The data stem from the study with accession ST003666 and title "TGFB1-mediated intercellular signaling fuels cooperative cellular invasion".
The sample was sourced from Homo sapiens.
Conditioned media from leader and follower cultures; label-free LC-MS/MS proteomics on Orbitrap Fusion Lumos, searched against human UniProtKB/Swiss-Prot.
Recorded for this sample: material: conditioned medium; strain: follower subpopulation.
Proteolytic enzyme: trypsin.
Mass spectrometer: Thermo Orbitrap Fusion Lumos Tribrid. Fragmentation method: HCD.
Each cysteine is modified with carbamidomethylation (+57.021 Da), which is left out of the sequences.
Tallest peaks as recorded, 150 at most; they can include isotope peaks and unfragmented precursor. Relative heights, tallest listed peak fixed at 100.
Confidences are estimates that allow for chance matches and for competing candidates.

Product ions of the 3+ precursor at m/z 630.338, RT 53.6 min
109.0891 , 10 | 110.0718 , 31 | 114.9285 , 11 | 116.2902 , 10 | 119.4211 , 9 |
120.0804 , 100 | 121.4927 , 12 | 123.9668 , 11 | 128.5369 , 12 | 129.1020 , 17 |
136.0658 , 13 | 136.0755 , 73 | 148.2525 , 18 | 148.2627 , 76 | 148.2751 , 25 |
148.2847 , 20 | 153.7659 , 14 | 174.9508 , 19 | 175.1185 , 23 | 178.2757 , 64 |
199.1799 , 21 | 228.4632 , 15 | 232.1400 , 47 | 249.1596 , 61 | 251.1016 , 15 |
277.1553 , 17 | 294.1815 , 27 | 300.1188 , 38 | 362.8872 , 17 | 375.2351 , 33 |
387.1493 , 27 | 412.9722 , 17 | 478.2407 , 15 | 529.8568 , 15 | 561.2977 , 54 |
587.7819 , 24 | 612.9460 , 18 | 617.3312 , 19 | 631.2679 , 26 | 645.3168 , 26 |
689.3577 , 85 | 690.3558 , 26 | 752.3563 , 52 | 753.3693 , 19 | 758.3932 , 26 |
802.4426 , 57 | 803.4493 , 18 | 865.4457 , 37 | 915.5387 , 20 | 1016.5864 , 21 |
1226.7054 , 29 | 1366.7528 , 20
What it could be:
  LYSPSDPLTLLQADTVR - secure
Molecular formula: C84H137N21O28; Theoretical neutral mass: 1887.9942 Da; Explained intensity: 39%; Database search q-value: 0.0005; Taxon: Homo sapiens; Order not shown by the fragments: L1-Y2, S3-D6, P7-L8, A13-D14, T15-V16
Annotated peaks: 136.0755 -> Y immonium, 175.1185 -> y1+, 249.1596 -> a2+, 277.1553 -> b2+, 300.1188 -> int. PSD, 375.2351 -> y3+, 387.1493 -> int. SPSD, 561.2977 -> y5+, 689.3577 -> y6+, 690.3558 -> y6+ isotope, 802.4426 -> y7+, 803.4493 -> y7+ isotope, 915.5387 -> y8+, 1016.5864 -> y9+, 1226.7054 -> y11+